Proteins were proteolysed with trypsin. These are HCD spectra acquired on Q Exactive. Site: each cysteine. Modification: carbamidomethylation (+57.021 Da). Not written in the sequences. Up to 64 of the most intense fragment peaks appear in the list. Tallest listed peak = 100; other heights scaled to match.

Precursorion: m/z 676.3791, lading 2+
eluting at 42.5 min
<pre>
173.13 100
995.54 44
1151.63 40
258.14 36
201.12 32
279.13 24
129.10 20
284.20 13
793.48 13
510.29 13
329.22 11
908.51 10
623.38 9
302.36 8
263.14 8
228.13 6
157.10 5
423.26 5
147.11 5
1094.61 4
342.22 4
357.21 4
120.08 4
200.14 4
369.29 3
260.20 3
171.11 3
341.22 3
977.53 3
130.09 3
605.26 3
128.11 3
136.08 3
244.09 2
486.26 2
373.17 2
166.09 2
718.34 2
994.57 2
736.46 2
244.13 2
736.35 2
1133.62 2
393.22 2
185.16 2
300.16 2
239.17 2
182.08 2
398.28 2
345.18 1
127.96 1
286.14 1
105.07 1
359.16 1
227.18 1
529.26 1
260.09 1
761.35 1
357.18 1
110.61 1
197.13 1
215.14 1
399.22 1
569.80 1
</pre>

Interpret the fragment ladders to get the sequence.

The precursor is at m/z 676.3791, its charge is 2+, and its neutral mass is 1350.744 Da.

Reading from the C-terminal end, the y series starts at water plus a proton (19.018):
y1 147.11: +128.09 = K
y2 260.20: +113.09 = L/I
y3 423.26: +163.06 = Y
y4 510.29: +87.03 = S
y5 623.38: +113.09 = L/I
y6 736.46: +113.08 = L/I
y7 793.48: +57.02 = G
y8 908.51: +115.03 = D
y9 995.54: +87.03 = S
y10 1094.61: +99.07 = V
y11 1151.63: +57.02 = G
From the final y ion to the full peptide (MH+): 200.12 = a mass that would fit L/I + S, or T + V

From a start of one proton (1.007), the b ions read from the N-terminal end:
b2 201.12: +200.11 = a mass that would fit L/I + S, or T + V
b3 258.14: +57.02 = G
b4 357.21: +99.07 = V

These steps get as far as [200.11]GVSDGLLSYLK, leaving the gaps open. I and L are not distinguished.

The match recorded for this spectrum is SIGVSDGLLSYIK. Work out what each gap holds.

The gap of 200.11 is SI, calculated 200.116.
Whole peptide: calculated 1350.739 Da, measured 1350.744.

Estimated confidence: confident
Peak assignments: 147.11 = y1 +K, 260.20 = y2 +I, 423.26 = y3 +Y, 510.29 = y4 +S, 623.38 = y5 +L, 736.46 = y6 +L, 793.48 = y7 +G, 908.51 = y8 +D, 995.54 = y9 +S, 1094.61 = y10 +V, 1151.63 = y11 +G, 201.12 = b2 +SI, 258.14 = b3 +G, 357.21 = b4 +V, 129.10 = y1-H2O, 130.09 = y1-NH3, 977.53 = y9-H2O, 1133.62 = y11-H2O, 173.13 = a2, 329.22 = a4, 157.10 = internal-GV, 171.11 = internal-IG, 227.18 = internal-LL, 244.13 = internal-GVS, 260.09 = internal-SDG, 284.20 = internal-GLL, 286.14 = internal-DGL, 359.16 = internal-GVSD, 373.17 = internal-SDGL, 399.22 = internal-DGLL, 136.08 = imm Y